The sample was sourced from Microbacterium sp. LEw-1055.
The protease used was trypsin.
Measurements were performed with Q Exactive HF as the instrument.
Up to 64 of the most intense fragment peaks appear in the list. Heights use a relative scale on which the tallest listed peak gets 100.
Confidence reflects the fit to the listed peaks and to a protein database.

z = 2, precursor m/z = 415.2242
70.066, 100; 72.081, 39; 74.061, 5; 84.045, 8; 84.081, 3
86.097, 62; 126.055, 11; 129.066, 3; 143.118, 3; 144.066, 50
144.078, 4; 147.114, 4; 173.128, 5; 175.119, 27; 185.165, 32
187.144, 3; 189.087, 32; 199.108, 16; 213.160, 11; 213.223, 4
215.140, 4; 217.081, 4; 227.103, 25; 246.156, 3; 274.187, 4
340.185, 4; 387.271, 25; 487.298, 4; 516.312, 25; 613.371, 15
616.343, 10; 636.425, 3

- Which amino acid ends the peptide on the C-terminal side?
  The residue is arginine (R).

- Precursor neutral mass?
  Result 828.434 Da; calc: (m/z − 1.00728) × 2.

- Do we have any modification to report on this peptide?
  No, there is none to report.

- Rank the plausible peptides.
  DTPEIVR
Estimated confidence: 0.98

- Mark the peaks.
  70.066 P immonium, 72.081 V immonium, 74.061 T immonium, 84.045 E-H2O immonium, 86.097 L/I immonium, 175.119 y1+, 185.165 int(IV-CO), 189.087 a2+, 199.108 int(TP), 213.160 int(IV), 217.081 b2+, 227.103 int(PE), 274.187 y2+, 340.185 int(PEI), 387.271 y3+, 516.312 y4+, 613.371 y5+

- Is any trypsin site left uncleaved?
  No missed cleavages.

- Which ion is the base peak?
  The peak at m/z 70.066 belongs to P immonium, i.e. the immonium ion of proline.